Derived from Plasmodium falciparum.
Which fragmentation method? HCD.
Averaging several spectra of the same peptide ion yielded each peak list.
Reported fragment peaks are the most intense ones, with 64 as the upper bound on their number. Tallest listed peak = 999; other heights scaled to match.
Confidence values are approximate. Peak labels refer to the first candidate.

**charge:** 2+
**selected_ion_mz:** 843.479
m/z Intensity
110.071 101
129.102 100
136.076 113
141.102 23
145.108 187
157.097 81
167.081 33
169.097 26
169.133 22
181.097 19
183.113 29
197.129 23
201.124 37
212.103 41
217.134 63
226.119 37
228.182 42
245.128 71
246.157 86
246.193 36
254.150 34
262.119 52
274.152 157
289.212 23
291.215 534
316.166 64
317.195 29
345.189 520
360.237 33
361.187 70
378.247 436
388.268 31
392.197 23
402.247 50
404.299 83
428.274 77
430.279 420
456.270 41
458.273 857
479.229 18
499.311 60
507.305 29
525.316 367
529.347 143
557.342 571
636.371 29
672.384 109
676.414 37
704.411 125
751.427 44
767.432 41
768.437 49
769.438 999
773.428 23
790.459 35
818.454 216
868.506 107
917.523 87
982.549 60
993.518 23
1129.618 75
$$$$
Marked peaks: y1 at 291.215 | y2 at 378.247 | y3 at 525.316 | y4 at 672.384 | y5 at 769.438 | y6 at 868.506 | y7 at 982.549 | y8 at 1129.618 | b1 at 274.152 | b2 at 345.189 | b3 at 458.273 | b4 at 557.342 | b5 at 704.411 | b6 at 818.454 | b7 at 917.523 | y2-H2O at 360.237 | y3-H2O at 507.305 | y5-H2O at 751.427 | a1 at 246.157 | a2 at 317.195 | a3 at 430.279 | a4 at 529.347 | a5 at 676.414 | a6 at 790.459 | internal-VP-CO at 169.133 | internal-VP at 197.129 | internal-PF-CO at 217.134 | internal-PF at 245.128 | internal-FN at 262.119 | internal-VFN at 361.187 | internal-PFF at 392.197 | internal-PFFS at 479.229 | cleaved tag at 145.108
Putative peptide: (itraq4)-EALVFNVPFFSK(itraq4) [99%]
Mods: an iTRAQ 4-plex tag on the N-terminus and an iTRAQ 4-plex tag on K12; Chemical formula: C77[13C]6H124N16[15N]2O19; Monoisotopic mass: 1684.9432 Da; Order taken from the database: none